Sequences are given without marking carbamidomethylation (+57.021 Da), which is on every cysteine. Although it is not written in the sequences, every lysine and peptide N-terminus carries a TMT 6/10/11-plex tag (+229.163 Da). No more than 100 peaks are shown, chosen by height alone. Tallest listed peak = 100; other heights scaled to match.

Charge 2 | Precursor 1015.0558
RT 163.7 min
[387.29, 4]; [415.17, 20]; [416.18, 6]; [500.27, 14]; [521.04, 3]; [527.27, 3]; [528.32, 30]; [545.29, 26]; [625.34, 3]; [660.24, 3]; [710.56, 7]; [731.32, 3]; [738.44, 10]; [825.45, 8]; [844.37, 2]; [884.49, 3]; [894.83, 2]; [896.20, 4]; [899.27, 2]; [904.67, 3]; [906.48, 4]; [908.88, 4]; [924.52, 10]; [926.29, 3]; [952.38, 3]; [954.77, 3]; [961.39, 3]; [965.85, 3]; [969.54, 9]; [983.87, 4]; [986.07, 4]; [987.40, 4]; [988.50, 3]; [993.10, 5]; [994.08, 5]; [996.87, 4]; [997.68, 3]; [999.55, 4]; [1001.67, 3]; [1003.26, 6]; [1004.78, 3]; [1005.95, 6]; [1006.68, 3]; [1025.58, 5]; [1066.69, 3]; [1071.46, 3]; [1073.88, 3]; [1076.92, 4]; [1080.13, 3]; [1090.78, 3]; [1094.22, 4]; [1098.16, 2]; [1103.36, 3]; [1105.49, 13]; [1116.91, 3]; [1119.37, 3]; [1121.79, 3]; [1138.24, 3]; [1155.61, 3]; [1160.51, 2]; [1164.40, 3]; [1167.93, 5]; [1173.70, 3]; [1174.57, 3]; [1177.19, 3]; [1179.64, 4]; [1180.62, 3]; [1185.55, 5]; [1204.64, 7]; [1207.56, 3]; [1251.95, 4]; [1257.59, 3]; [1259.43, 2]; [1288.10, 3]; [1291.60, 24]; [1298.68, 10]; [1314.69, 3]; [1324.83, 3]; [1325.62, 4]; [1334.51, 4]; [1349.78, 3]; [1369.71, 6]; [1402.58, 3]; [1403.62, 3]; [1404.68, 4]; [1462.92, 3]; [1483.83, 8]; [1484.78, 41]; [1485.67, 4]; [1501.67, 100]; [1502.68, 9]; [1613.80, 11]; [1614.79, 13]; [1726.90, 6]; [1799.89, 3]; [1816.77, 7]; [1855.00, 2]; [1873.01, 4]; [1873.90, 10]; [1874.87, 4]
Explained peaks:
416.18 y4
545.29 y5 +E
660.24 y6 +D
731.32 y7 +A
844.37 y8 +I
1105.49 y10 +TC
1204.64 y11 +V
1291.60 y12 +S
1404.68 y13 +I
1501.67 y14 +P
1614.79 y15 +L
415.17 b2 +GQ
528.32 b3 +L
625.34 b4 +P
738.44 b5 +I
825.45 b6 +S
924.52 b7 +V
1025.58 b8 +T
1185.55 b9 +C
1298.68 b10 +I
1369.71 b11 +A
1484.78 b12 +D
1613.80 b13 +E
1726.90 b14 +I
1855.00 b16 +GA
527.27 y5-H2O
987.40 y9-NH3
1483.83 y14-H2O
906.48 b7-H2O
387.29 a2
500.27 a3
988.50 y9-NH3 isotope
1485.67 b12 isotope
1502.68 y14 isotope
Top hit: GQLPISVTCIADEIGAR
ID confidence: 99%
Competing matches: -
Modified residues: only the fixed ones | Precursor mass error: +4.6 ppm | Bonds covered: 14 of 16 | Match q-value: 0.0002 | Source protein: C-type lectin domain family 14 member A (CLEC14A, Q86T13) | Position in protein: 218-234 | Species: Homo sapiens | Neutral mass: 2028.097 Da | Order not shown by the fragments: G1-Q2, G15-A16

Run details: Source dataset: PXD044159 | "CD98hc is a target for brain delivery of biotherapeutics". This sample is of Homo sapiens origin. The proteins had been digested by trypsin. Instrument used: Orbitrap Fusion. Fragmentation used: CID. Fragment m/z values are accurate only to about 0.5.